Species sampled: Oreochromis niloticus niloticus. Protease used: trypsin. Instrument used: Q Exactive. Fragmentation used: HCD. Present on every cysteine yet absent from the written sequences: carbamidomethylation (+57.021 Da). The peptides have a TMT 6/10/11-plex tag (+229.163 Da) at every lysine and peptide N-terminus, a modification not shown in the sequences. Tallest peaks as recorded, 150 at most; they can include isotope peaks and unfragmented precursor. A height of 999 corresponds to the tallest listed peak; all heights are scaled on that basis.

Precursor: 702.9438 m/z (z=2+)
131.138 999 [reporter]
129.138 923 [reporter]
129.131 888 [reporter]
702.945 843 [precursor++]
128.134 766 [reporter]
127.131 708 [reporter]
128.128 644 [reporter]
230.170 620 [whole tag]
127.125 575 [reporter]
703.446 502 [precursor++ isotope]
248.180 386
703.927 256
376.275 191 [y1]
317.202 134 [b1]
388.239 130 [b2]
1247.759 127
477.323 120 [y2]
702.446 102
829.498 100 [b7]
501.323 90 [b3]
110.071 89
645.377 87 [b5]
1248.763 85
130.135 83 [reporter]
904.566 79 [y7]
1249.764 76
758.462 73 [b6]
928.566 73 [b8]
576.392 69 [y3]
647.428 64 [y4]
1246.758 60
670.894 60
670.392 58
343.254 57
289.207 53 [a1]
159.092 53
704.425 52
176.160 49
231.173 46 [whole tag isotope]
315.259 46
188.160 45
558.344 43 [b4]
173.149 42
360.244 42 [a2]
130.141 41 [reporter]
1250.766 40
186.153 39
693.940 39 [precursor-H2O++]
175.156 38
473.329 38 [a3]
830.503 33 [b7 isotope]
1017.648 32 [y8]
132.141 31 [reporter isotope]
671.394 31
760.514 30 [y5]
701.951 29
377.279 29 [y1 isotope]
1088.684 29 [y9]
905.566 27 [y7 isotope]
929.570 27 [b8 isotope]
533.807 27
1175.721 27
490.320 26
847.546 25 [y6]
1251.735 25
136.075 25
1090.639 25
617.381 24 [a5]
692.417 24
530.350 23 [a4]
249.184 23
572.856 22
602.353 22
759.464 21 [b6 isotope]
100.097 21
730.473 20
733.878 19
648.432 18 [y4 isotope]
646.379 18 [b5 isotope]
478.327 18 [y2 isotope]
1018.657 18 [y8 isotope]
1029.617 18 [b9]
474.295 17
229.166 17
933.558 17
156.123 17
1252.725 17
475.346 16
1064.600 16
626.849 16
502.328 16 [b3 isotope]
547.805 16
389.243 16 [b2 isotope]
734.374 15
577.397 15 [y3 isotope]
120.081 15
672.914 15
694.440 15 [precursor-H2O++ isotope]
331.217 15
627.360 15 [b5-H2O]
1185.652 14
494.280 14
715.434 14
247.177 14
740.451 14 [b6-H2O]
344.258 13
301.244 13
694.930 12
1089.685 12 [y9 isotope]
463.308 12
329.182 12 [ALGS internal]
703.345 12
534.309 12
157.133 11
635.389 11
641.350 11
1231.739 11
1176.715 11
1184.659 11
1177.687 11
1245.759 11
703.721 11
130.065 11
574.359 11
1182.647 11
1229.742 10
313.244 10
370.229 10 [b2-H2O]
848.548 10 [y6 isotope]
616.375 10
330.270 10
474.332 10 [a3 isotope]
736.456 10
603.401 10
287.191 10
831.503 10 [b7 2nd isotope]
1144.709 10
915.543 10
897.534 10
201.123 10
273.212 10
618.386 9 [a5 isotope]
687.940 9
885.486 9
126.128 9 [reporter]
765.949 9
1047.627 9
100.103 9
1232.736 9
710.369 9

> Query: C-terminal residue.
K, that is, lysine.

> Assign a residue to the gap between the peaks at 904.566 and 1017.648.
The difference is 113.082, which corresponds to leucine or isoleucine (L/I), residue mass 113.084.

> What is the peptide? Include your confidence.
SALGSLAVTK [99%]

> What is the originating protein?
Transgelin (TAGLN, I3KIQ6), residues 136 to 145.

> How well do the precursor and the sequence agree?
The calculated value is m/z 702.9450, and the resulting error is -1.6 ppm.